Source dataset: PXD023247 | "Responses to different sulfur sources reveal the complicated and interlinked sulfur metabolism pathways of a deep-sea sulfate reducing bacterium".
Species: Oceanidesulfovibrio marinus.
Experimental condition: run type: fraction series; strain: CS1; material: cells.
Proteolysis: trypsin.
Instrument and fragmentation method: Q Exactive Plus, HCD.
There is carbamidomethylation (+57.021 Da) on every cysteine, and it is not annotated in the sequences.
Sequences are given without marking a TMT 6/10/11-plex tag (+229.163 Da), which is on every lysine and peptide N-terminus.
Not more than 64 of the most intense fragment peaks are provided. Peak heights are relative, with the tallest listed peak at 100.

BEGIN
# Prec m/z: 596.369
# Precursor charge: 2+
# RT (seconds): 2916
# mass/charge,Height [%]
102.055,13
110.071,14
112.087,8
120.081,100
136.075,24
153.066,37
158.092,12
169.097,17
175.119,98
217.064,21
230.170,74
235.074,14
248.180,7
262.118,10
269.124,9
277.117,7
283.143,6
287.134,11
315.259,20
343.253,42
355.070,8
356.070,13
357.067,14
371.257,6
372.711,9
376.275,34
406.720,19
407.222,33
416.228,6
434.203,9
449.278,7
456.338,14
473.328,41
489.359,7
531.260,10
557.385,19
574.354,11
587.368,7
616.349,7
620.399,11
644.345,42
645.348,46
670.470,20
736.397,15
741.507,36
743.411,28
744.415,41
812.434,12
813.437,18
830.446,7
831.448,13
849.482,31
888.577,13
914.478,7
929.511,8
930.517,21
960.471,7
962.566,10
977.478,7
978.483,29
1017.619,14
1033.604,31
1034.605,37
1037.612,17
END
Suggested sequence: ILTIAFER (0.99)
Mods: only the fixed ones
Formula: C53[13C]4H95N12[15N]O14
Calculated mass: 1190.7226 Da
Backbone bonds with an ion: 7 of 7
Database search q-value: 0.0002
Stretches of unproven order: none
Marked peaks: {"175.119": "y1 +R", "736.397": "y6", "849.482": "y7 +L", "343.253": "b1 +I", "456.338": "b2 +L", "557.385": "b3 +T", "670.470": "b4 +I", "741.507": "b5 +A", "888.577": "b6 +F", "1017.619": "b7 +E", "158.092": "y1-NH3", "287.134": "y2-NH3", "434.203": "y3-NH3", "315.259": "a1", "587.368": "precursor-H2O^2", "102.055": "imm(E)", "112.087": "imm(R-NH3)", "120.081": "imm(F)", "230.170": "whole tag"}